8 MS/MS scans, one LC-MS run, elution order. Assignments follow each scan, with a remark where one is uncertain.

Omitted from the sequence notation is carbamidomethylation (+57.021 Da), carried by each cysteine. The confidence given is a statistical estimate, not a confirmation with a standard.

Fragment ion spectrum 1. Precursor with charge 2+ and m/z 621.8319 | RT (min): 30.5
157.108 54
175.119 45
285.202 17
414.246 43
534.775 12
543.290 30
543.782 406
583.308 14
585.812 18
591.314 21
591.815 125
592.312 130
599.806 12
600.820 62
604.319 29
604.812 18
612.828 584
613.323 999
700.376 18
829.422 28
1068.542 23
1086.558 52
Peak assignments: none made
Putative peptide: unidentified

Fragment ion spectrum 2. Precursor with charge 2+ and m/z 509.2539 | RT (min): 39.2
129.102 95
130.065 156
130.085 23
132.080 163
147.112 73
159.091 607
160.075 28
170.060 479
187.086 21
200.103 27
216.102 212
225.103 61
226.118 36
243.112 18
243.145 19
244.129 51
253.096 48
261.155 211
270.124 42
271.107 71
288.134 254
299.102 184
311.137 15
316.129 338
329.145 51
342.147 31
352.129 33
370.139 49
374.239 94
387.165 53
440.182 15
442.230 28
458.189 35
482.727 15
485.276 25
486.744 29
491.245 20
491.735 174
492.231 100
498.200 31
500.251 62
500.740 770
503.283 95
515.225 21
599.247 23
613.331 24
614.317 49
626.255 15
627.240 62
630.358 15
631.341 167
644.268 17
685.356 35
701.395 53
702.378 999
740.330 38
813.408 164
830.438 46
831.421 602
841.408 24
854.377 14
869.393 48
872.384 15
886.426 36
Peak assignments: {"y1 +K": 147.112, "y2 +N": 261.155, "y3 +I": 374.239, "y4 +Q[Deamidated]": 503.283, "y5 +Q": 631.341, "y6 +A": 702.378, "y7 +E": 831.421, "b2 +WE": 316.129, "b3 +A": 387.165, "b4 +Q": 515.225, "b5 +Q[Deamidated]": 644.268, "y1-H2O": 129.102, "y1-NH3": 130.085, "y2-H2O": 243.145, "y2-NH3": 244.129, "y4-H2O": 485.276, "y5-NH3": 614.317, "y6-NH3": 685.356, "y7-H2O": 813.408, "b4-NH3": 498.200, "b5-H2O": 626.255, "b5-NH3": 627.240, "b6-NH3": 740.330, "a2": 288.134, "p-H2O(2+)": 500.251, "p-NH3(2+)": 500.740, "int AQ": 200.103, "int EAQ-H2O": 311.137, "int EAQ": 329.145, "int AQQ[Deamidated]I": 442.230, "int EAQQ[Deamidated]": 458.189, "immonium W": 159.091}
Putative peptide: WEAQQ[Deamidated]INK
Confidence: firm
Intensity explained: 69%

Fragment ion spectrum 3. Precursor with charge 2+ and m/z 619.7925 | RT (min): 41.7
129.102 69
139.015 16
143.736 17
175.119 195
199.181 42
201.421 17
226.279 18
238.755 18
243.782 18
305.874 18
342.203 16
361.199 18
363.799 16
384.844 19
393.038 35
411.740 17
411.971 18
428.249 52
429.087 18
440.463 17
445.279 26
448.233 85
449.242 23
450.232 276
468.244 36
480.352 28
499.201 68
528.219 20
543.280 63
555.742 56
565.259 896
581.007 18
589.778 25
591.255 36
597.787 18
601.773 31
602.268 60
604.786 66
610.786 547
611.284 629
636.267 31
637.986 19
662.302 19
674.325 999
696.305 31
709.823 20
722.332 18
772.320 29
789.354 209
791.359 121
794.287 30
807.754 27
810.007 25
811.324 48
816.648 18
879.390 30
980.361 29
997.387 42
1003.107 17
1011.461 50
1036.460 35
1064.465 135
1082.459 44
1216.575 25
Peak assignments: {"y1 +R": 175.119, "y2 +W": 361.199, "y3 +S": 448.233, "y5 +PE": 674.325, "y6 +D": 789.354, "y8 +AD[Cation:Na]": 997.387, "y8(2+)": 499.201, "y9(2+) +L": 555.742, "b4": 450.232, "b5 +D": 565.259, "b6 +P": 662.302, "b7 +E": 791.359, "b9 +SW": 1064.465, "y6-NH3": 772.320, "y8-NH3": 980.361, "p-H2O(2+)": 610.786, "p-NH3(2+)": 611.284}
Putative peptide: KLADDPESWR with a sodium ion in place of a proton (+21.982 Da); the site is not settled
Confidence: good

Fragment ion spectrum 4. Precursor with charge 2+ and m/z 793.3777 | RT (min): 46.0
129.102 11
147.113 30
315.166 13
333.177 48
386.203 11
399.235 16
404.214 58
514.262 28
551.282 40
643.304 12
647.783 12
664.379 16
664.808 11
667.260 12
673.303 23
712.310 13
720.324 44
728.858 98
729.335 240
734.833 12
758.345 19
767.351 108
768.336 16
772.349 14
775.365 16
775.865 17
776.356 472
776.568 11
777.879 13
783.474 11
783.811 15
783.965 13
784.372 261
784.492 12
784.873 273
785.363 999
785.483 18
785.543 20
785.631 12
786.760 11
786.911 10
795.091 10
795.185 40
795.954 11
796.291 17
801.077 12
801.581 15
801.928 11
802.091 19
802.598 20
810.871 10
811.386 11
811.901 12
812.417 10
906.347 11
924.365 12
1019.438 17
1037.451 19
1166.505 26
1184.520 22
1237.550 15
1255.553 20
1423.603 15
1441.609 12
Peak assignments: {"y1 +K": 147.113, "y3 +GE": 333.177, "y4 +A": 404.214, "y5 +F": 551.282, "y12(2+)": 728.858, "b3 +EIR": 399.235, "b4 +D": 514.262, "b5 +E": 643.304, "b12(2+)": 720.324, "y1-H2O": 129.102, "y3-H2O": 315.166, "y4-H2O": 386.203, "p-H2O(2+)": 784.372, "p-H2O(2+)+i": 784.873}
Putative peptide: EIRDEEQLFAGEK plus a sodium ion in place of a proton (+21.982 Da), site not determined
Confidence: fair

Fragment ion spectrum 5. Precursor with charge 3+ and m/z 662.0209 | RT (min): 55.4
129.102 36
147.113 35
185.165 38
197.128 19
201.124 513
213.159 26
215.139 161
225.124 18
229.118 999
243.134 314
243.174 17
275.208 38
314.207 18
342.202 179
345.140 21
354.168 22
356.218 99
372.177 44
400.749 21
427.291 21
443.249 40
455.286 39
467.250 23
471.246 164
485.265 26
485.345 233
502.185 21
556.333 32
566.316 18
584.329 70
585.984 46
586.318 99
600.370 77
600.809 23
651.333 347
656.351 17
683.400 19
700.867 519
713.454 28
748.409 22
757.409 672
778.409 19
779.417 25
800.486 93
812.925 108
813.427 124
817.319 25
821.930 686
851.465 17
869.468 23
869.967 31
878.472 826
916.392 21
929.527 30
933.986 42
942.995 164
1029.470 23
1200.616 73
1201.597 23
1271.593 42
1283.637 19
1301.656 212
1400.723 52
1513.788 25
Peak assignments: {"y1 +K": 147.113, "y2 +K": 275.208, "y4 +PI": 485.345, "y4(2+)": 243.174, "y5 +D": 600.370, "y6 +L": 713.454, "y7 +S": 800.486, "y7(2+)": 400.749, "y8 +E": 929.527, "y11 +N[Ammonia-loss]SS": 1200.616, "y11(2+)": 600.809, "y12 +T": 1301.656, "y12(2+)": 651.333, "y13 +V": 1400.723, "y13(2+)": 700.867, "y14(2+) +L": 757.409, "y15(2+) +E": 821.930, "y16(2+) +I": 878.472, "y16(3+)": 585.984, "y17(2+) +E": 942.995, "b2 +VE": 229.118, "b3 +I": 342.202, "b4 +E": 471.246, "b5 +L": 584.329, "b6 +V": 683.400, "b12": 1271.593, "y1-H2O": 129.102, "y12-H2O": 1283.637, "y14-H2O(2+)": 748.409, "y15-H2O(2+)": 812.925, "y16-H2O(2+)": 869.468, "y16-NH3(2+)": 869.967, "y17-H2O(2+)": 933.986, "b5-H2O": 566.316, "a2": 201.124, "a3": 314.207, "a4": 443.249, "a5": 556.333, "p-NH3(3+)": 656.351, "int LV-CO": 185.165, "int LV": 213.159, "int EI-CO": 215.139, "int EI-H2O": 225.124, "int EI": 243.134, "int EIE-H2O": 354.168, "int IEL": 356.218, "int EIE": 372.177, "int IELV": 455.286, "y15-H2O(2+)+i": 813.427}
Putative peptide: VEIELVTN[Ammonia-loss]SSESLDPIKK
Confidence: fair

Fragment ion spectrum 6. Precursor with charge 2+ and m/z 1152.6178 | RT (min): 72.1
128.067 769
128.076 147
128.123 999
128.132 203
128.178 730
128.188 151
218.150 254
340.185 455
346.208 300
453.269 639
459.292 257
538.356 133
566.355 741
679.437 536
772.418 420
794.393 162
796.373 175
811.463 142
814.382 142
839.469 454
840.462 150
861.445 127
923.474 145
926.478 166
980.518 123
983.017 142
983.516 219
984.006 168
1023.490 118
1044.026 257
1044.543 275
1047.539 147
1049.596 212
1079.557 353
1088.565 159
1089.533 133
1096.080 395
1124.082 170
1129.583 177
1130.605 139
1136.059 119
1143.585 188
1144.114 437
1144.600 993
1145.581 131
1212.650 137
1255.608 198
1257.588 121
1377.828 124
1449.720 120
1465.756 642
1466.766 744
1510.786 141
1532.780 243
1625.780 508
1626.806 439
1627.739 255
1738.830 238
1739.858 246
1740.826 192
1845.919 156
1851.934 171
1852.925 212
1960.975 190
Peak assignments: {"y2 +AK": 218.150, "y3 +Q": 346.208, "y4 +L": 459.292, "y7 +PSE[Cation:Na]": 794.393, "y11": 1255.608, "y13 +PI": 1465.756, "y14 +C": 1625.780, "y16 +IL": 1851.934, "y16(2+)": 926.478, "y17(2+) +I": 983.017, "y18(2+) +E": 1047.539, "y19(2+) +P": 1096.080, "b3 +IPE": 340.185, "b4 +I": 453.269, "b5 +I": 566.355, "b6 +L": 679.437, "b7 +C": 839.469, "b9 +PI": 1049.596, "b10 +Y": 1212.650, "b16": 1845.919, "y15-NH3(2+)": 861.445, "a5": 538.356, "a7": 811.463, "p-H2O(2+)": 1143.585, "p-NH3(2+)": 1144.114, "y17(2+)+i": 983.516, "y13+i": 1466.766, "y16+i": 1852.925}
Putative peptide: IPEIILCPIYANLPSELQAK plus a sodium ion in place of a proton (+21.982 Da), site not determined
Confidence: good

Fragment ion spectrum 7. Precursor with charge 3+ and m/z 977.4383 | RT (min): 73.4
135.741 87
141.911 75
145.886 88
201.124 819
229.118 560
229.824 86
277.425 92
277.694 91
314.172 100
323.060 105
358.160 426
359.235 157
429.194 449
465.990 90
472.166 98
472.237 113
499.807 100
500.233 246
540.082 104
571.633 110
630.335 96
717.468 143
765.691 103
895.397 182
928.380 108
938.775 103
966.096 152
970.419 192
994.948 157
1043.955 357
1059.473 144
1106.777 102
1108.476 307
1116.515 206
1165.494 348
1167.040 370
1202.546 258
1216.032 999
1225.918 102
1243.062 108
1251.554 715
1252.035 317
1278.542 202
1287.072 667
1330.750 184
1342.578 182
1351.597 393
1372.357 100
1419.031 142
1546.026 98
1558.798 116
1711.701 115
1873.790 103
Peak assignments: {"y3 +ALR": 359.235, "y16(2+)": 970.419, "y17(2+) +F": 1043.955, "y18(2+) +E": 1108.476, "y20(2+) +TN": 1216.032, "y21(2+) +A": 1251.554, "y22(2+) +A": 1287.072, "y23(2+) +E": 1351.597, "b2 +DL": 229.118, "b3 +E": 358.160, "b4 +A": 429.194, "b5 +A": 500.233, "b20(2+)": 1165.494, "y19-H3PO4(2+)": 1116.515, "y20-H3PO4(2+)": 1167.040, "y21-H3PO4(2+)": 1202.546, "y21-NH3(2+)": 1243.062, "y22-NH3(2+)": 1278.542, "y23-H2O(2+)": 1342.578, "a2": 201.124, "a5": 472.237, "int LEA": 314.172}
Putative peptide: DLEAATNEFVEDYSSKFS[Phospho]SEELALR
Confidence: speculative
Also possible: DLEAATNEFVEDYSSKFSS[Phospho]EELALR (speculative); DLEAATNEFVEDY[Phospho]SSKFSSEELALR (speculative); DLEAATNEFVEDYSS[Phospho]KFSSEELALR (speculative)

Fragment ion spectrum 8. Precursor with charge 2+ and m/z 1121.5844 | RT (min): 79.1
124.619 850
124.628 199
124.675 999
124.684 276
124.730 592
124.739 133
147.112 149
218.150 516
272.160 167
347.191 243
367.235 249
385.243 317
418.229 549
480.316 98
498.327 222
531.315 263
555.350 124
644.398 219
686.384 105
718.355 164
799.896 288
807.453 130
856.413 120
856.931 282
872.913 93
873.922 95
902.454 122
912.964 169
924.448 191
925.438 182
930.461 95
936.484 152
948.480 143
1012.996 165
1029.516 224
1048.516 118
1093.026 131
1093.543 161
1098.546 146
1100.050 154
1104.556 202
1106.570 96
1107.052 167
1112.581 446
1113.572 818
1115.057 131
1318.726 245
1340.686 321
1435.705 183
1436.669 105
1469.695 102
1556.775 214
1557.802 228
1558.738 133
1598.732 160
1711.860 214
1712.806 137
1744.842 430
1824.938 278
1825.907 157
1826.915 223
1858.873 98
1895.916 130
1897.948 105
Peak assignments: {"y1 +K": 147.112, "y2 +A": 218.150, "y3 +E": 347.191, "y4 +A": 418.229, "y5 +I": 531.315, "y6 +L": 644.398, "y7 +Y": 807.453, "y12": 1318.726, "y14 +SE[Cation:Na]": 1556.775, "y16 +GM": 1744.842, "y16(2+)": 872.913, "y19(2+) +SLL": 1029.516, "b3 +AIS": 272.160, "b4 +L": 385.243, "b5 +L": 498.327, "b6 +G": 555.350, "b7 +M": 686.384, "b9 +SE[Cation:Na]": 924.448, "b14": 1435.705, "b16 +YL": 1711.860, "b17 +I": 1824.938, "b4-H2O": 367.235, "b5-H2O": 480.316, "p-H2O(2+)": 1112.581}
Putative peptide: AISLLGMSEPSVVEYLIAEAK plus a sodium ion in place of a proton (+21.982 Da), site not determined
Confidence: good

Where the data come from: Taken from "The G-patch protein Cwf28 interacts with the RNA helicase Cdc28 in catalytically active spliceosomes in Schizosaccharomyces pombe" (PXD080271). Species of origin: Schizosaccharomyces pombe. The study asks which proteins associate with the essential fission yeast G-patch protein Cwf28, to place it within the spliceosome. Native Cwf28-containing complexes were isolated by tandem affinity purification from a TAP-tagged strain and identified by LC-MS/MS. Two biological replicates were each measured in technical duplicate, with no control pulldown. Experimental condition: strain: h- cwf28-TAP::KanMX4; genotype: Cwf28 C-terminally TAP-tagged; material: tandem affinity purification eluate from cells; treatment: bait: Cwf28-TAP; medium: YE + 5S, 32 °C; extract: tandem affinity purification, tryptic digest. Protease for the digest: trypsin. Spectra were acquired by HCD fragmentation; the instrument was LTQ Orbitrap Elite.